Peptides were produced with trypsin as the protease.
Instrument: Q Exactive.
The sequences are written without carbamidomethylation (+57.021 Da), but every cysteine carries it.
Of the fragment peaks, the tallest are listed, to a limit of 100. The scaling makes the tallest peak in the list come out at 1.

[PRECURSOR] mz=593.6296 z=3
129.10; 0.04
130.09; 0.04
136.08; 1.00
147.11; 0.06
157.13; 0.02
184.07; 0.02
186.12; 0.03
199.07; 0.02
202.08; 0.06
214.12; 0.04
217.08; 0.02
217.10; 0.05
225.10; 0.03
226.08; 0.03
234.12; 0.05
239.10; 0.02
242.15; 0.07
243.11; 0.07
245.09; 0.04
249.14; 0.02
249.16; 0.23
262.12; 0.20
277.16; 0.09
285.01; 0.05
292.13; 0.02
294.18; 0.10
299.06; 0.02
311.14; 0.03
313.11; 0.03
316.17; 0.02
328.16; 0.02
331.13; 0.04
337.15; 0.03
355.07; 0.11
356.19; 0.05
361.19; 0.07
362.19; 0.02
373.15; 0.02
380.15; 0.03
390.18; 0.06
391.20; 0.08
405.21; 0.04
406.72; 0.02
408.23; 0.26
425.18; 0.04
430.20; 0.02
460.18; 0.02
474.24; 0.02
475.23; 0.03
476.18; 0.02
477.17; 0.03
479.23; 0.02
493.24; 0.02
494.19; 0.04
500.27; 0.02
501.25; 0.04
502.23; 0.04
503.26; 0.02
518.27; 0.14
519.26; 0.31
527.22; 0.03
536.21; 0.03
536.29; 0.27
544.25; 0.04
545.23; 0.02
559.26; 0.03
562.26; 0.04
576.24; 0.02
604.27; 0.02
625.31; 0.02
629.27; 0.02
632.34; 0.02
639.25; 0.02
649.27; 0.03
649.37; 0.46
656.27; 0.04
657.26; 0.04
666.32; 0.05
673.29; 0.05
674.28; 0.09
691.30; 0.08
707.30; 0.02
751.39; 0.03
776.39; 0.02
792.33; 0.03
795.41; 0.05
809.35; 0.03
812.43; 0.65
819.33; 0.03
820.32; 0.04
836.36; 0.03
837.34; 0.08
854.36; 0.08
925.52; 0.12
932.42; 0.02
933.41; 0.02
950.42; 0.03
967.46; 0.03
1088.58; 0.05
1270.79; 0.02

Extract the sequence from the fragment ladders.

Precursor at m/z 593.6296 and 3+, hence neutral mass 1777.867 Da.

From a start of water plus a proton (19.018), the y ions read from the C-terminal end:
y1 147.11: +128.09 = K
y2 294.18: +147.07 = F
y3 408.23: +114.05 = N
y4 536.29: +128.06 = Q
y5 649.37: +113.08 = L/I
y6 812.43: +163.06 = Y
y7 925.52: +113.09 = L/I
y8 1088.58: +163.06 = Y
Delta (MH+ - last y): 690.29 = an unread stretch

The b series is read from the N-terminus and starts from a proton (1.007):
b2 262.12: +261.11 = possibly F + N (order not shown)
b3 361.19: +99.07 = V
b4 475.23: +114.04 = N
b5 562.26: +87.03 = S
b6 691.30: +129.04 = E
b7 854.36: +163.06 = Y
b8 967.46: +113.10 = L/I

The steps fix {261.11}VNSEYLYLQNFK, where a mass stands for residues that they leave open. Each L may be isoleucine.

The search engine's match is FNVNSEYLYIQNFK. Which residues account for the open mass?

FN weighs 261.111, for the gap of 261.11.
Calculated mass 1777.868 Da; observed 1777.867 Da.

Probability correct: 0.99
Peaks accounted for:
147.11,y1
294.18,y2
408.23,y3
536.29,y4
649.37,y5
812.43,y6
406.72,y6^2+
925.52,y7
1088.58,y8
262.12,b2
361.19,b3
475.23,b4
562.26,b5
691.30,b6
854.36,b7
967.46,b8
129.10,y1-18
130.09,y1-17
277.16,y2-17
391.20,y3-17
518.27,y4-18
519.26,y4-17
632.34,y5-17
795.41,y6-17
245.09,b2-17
544.25,b5-18
545.23,b5-17
673.29,b6-18
674.28,b6-17
836.36,b7-18
837.34,b7-17
234.12,a2
184.07,internal-NS-18
186.12,internal-NV-28
202.08,internal-NS
214.12,internal-NV
242.15,internal-IQ
243.11,internal-QN
313.11,internal-NSE-18
328.16,internal-NVN
331.13,internal-NSE
356.19,internal-IQN
380.15,internal-SEY
390.18,internal-QNF
405.21,internal-YIQ
494.19,internal-NSEY
503.26,internal-IQNF
136.08,immonium Y